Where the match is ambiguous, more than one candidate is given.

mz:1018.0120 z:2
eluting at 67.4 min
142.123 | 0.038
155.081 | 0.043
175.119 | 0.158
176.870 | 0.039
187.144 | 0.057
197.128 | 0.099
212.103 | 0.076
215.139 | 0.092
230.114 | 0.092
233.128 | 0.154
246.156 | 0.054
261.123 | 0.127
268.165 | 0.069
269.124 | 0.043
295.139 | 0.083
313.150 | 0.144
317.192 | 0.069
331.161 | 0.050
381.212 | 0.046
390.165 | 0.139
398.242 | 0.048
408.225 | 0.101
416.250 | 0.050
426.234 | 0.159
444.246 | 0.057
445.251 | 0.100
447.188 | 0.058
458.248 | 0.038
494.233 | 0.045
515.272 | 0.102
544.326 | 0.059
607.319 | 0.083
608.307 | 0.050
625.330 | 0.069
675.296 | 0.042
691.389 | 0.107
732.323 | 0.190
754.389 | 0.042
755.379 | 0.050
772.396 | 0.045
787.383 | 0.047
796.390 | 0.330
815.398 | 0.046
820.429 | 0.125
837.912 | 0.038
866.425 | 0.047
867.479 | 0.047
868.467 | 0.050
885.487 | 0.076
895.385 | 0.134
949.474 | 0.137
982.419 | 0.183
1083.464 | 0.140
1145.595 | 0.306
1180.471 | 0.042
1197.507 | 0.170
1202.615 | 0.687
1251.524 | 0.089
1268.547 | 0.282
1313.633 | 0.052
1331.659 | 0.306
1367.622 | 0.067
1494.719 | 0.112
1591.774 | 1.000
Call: LTAGTPYEGPVEEFVQAAR
Posterior probability: 0.99
Explained intensity: 65%
Bond coverage: 13 of 18
Peak assignments: 175.12 is y1 | 246.16 is y2 | 317.19 is y3 | 445.25 is y4 | 691.39 is y6 | 820.43 is y7 | 949.47 is y8 | 1145.60 is y10 | 1202.62 is y11 | 1331.66 is y12 | 1494.72 is y13 | 1591.77 is y14 | 796.39 is y14++ | 215.14 is b2 | 444.25 is b5 | 787.38 is y14-H2O++ | 837.91 is y15-H2O++ | 866.43 is y16-H2O++ | 197.13 is b2-H2O | 268.17 is b3-H2O | 426.23 is b5-H2O | 815.40 is b8-H2O | 187.14 is a2 | 416.25 is a5 | 155.08 is internal-GP | 212.10 is internal-TAG-H2O | 230.11 is internal-TAG | 233.13 is internal-PY-CO | 261.12 is internal-PY | 331.16 is internal-TAGT | 390.17 is internal-PYE | 447.19 is internal-PYEG

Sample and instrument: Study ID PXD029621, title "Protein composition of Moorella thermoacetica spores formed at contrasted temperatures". The sample was obtained from Moorella thermoacetica ATCC 39073. Sample details: strain: ATCC 39073; material: spores; treatment: sporulation at 55 °C; medium: meat liver agar; extract: total spore protein extract. The sample was digested using trypsin. The mass spectrometer used was Exactive Plus, with HCD as the fragmentation method.